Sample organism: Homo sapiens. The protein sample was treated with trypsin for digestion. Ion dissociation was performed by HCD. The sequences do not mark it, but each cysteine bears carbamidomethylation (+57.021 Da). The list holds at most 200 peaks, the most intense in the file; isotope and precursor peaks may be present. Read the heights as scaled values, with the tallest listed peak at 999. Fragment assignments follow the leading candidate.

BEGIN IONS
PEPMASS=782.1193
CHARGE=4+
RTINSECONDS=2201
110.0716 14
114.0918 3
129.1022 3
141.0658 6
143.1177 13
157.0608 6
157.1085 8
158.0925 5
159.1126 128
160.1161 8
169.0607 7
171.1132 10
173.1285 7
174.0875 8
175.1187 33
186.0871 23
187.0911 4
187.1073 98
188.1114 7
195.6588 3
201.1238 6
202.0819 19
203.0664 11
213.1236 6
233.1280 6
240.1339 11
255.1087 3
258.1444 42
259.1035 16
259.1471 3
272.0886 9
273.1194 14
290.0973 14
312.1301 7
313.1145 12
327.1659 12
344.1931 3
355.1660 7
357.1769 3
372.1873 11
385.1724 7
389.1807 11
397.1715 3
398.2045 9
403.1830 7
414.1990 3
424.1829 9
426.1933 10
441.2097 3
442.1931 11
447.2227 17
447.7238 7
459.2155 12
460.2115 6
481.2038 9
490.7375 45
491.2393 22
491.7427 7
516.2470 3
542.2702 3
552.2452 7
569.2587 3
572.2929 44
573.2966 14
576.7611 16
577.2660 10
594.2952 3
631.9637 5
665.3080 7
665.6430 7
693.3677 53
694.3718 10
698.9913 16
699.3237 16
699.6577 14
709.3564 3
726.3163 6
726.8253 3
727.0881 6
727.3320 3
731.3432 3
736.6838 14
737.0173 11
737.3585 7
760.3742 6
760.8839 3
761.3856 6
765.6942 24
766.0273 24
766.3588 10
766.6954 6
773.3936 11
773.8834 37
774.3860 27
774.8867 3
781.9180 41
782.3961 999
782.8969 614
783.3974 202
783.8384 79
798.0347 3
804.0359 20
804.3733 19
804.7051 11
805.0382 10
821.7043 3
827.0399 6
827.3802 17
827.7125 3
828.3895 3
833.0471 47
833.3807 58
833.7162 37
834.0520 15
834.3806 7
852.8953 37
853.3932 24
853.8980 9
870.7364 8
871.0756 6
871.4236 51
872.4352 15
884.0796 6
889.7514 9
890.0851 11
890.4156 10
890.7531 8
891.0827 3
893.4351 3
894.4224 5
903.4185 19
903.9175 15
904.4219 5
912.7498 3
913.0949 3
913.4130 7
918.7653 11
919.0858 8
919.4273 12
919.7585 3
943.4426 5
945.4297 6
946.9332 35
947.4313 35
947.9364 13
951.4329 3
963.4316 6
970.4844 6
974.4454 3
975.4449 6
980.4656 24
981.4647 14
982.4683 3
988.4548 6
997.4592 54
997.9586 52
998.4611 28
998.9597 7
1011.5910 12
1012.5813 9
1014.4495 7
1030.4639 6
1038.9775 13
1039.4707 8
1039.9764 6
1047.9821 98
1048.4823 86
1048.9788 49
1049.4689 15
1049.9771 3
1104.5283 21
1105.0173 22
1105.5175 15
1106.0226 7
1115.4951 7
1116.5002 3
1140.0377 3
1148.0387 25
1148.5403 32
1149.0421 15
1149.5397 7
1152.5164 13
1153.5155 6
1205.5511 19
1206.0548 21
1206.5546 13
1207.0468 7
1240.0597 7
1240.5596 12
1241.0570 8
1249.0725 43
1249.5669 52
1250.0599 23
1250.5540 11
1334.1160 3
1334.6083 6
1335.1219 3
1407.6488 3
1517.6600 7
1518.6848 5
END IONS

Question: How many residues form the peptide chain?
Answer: Its length is 30 residues.

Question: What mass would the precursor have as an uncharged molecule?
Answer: With 1.00728 as the proton mass, (m/z − 1.00728) × 4 = 3124.448 Da.

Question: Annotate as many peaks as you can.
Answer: 175.1187 -> y1 +R, 572.2929 -> y4 +PYH, 709.3564 -> y5 +H, 893.4351 -> y7 +PS, 447.2227 -> y7^2, 980.4656 -> y8 +S, 490.7375 -> y8^2, 1152.5164 -> y10 +GD, 576.7611 -> y10^2, 726.3163 -> y13^2 +PSN(deam), 852.8953 -> y15^2 +PR, 903.4185 -> y16^2 +T, 946.9332 -> y17^2 +S, 997.4592 -> y18^2 +T, 665.3080 -> y18^3, 1047.9821 -> y19^2 +T, 698.9913 -> y19^3, 1104.5283 -> y20^2 +L, 736.6838 -> y20^3, 1148.0387 -> y21^2 +S, 765.6942 -> y21^3, 1205.5511 -> y22^2 +D, 804.0359 -> y22^3, 1249.0725 -> y23^2 +S, 833.0471 -> y23^3, 870.7364 -> y24^3 +L, 1334.1160 -> y25^2 +G, 889.7514 -> y25^3, 918.7653 -> y26^3 +S, 187.1073 -> b2 +SV, 258.1444 -> b3 +A, 372.1873 -> b4 +N, 459.2155 -> b5 +S, 1407.6488 -> b28^2, 157.1085 -> y1-H2O, 158.0925 -> y1-NH3, 988.4548 -> y18-H2O^2, 1038.9775 -> y19-H2O^2, 1240.0597 -> y23-H2O^2, 240.1339 -> b3-H2O, 441.2097 -> b5-H2O, 442.1931 -> b5-NH3, 159.1126 -> a2, 344.1931 -> a4, 143.1177 -> internal-VA-CO, 171.1132 -> internal-VA, 173.1285 -> internal-LS-CO, 174.0875 -> internal-NS-CO, 186.0871 -> internal-AN, 201.1238 -> internal-LS, 202.0819 -> internal-NS, 203.0664 -> internal-SD, 255.1087 -> internal-ANS-H2O, 259.1035 -> internal-NSG, 272.0886 -> internal-SDS-H2O, 273.1194 -> internal-ANS, 290.0973 -> internal-SDS, 403.1830 -> internal-LSDS, 110.0716 -> Imm-H, 160.1161 -> a2 isotope, 187.0911 -> internal-AN isotope, 188.1114 -> b2 isotope, 259.1471 -> b3 isotope, 447.7238 -> y7^2 isotope, 491.2393 -> y8^2 isotope, 491.7427 -> y8^2 2nd isotope, 573.2966 -> y4 isotope, 577.2660 -> y10^2 isotope, 665.6430 -> y18^3 isotope, 699.3237 -> y19^3 isotope, 699.6577 -> y19^3 2nd isotope, 737.0173 -> y20^3 isotope, 737.3585 -> y20^3 2nd isotope, 766.0273 -> y21^3 isotope, 766.3588 -> y21^3 2nd isotope, 766.6954 -> y21^3 3rd isotope, 804.3733 -> y22^3 isotope, 804.7051 -> y22^3 2nd isotope, 805.0382 -> y22^3 3rd isotope, 833.3807 -> y23^3 isotope, 833.7162 -> y23^3 2nd isotope, 834.0520 -> y23^3 3rd isotope, 853.3932 -> y15^2 isotope, 853.8980 -> y15^2 2nd isotope, 871.0756 -> y24^3 isotope, 890.0851 -> y25^3 isotope, 890.4156 -> y25^3 2nd isotope, 890.7531 -> y25^3 3rd isotope, 903.9175 -> y16^2 isotope, 904.4219 -> y16^2 2nd isotope, 947.4313 -> y17^2 isotope, 947.9364 -> y17^2 2nd isotope, 981.4647 -> y8 isotope, 982.4683 -> y8 2nd isotope, 997.9586 -> y18^2 isotope, 998.4611 -> y18^2 2nd isotope, 998.9597 -> y18^2 3rd isotope, 1039.4707 -> y19-H2O^2 isotope, 1039.9764 -> y19-H2O^2 2nd isotope, 1048.4823 -> y19^2 isotope, 1048.9788 -> y19^2 2nd isotope, 1148.5403 -> y21^2 isotope, 1149.0421 -> y21^2 2nd isotope, 1149.5397 -> y21^2 3rd isotope, 1153.5155 -> y10 isotope, 1206.0548 -> y22^2 isotope, 1206.5546 -> y22^2 2nd isotope, 1207.0468 -> y22^2 3rd isotope, 1240.5596 -> y23-H2O^2 isotope, 1241.0570 -> y23-H2O^2 2nd isotope, 1249.5669 -> y23^2 isotope, 1250.0599 -> y23^2 2nd isotope, 1250.5540 -> y23^2 3rd isotope, 1334.6083 -> y25^2 isotope

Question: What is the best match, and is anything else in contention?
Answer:
* SVANSGLSDSLTTSTPRPSN(deam)GDSPSHPYHR [very high, 99%]